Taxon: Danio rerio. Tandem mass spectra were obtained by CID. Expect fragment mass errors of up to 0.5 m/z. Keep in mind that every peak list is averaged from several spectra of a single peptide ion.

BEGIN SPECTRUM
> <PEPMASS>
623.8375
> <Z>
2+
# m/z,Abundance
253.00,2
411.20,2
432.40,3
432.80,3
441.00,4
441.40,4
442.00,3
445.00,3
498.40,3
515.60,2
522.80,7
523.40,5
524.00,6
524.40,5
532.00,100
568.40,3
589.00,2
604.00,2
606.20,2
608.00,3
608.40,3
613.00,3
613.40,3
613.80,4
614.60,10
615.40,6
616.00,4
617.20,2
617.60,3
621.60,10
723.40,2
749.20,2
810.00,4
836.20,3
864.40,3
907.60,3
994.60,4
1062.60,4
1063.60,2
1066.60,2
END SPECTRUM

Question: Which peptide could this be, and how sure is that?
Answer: ALPTDKPLASAY
How sure: 99%

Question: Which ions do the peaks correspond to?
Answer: 253.00 -> y2, 411.20 -> y4, 432.80 -> y8(2+), 498.40 -> b5, 524.40 -> y5, 532.00 -> y10(2+), 608.40 -> b6-H2O, 614.60 -> precursor-H2O(2+), 621.60 -> y6, 723.40 -> b7, 864.40 -> y8, 907.60 -> b9, 994.60 -> b10, 1062.60 -> y10, 1063.60 -> y10 13C

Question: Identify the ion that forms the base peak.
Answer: mz=532.00; ion=y10(2+); description=the last 10 residues (PTDKPLASAY), charge 2+

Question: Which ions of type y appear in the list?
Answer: y2, y4, y5, y6, y8 and y10.